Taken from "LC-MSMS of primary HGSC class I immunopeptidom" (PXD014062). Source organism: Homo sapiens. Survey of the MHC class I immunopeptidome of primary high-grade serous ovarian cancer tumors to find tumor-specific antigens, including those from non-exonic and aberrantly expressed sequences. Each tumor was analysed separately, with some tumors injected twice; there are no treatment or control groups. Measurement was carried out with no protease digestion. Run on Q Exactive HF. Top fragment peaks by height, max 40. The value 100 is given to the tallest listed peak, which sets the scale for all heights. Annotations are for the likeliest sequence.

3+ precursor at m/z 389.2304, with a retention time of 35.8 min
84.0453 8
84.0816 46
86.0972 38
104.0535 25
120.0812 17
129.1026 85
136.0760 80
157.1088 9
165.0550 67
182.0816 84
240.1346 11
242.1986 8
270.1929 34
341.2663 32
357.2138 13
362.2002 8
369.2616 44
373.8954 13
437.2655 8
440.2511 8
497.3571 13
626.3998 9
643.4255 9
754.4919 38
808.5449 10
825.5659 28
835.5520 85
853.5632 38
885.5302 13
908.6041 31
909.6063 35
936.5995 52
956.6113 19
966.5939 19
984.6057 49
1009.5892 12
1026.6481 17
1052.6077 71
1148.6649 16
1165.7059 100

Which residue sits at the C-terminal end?
Y = tyrosine.

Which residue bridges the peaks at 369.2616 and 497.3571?
The peaks are 128.0955 apart, matching lysine (K) with residue mass 128.0950.

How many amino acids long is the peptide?
9 residues.

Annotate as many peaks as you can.
  84.0453 E-H2O immonium
  84.0816 K-NH3 immonium
  86.0972 L/I immonium
  104.0535 M immonium
  136.0760 Y immonium
  182.0816 y1
  242.1986 a2
  270.1929 b2
  341.2663 a3
  357.2138 int(VKE)
  369.2616 b3
  497.3571 b4
  626.3998 b5
  754.4919 b6
  825.5659 a7
  835.5520 b7-H2O
  853.5632 b7
  956.6113 a8
  966.5939 b8-H2O
  984.6057 b8

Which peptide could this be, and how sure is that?
RLVKEKVMY (confidence 99%)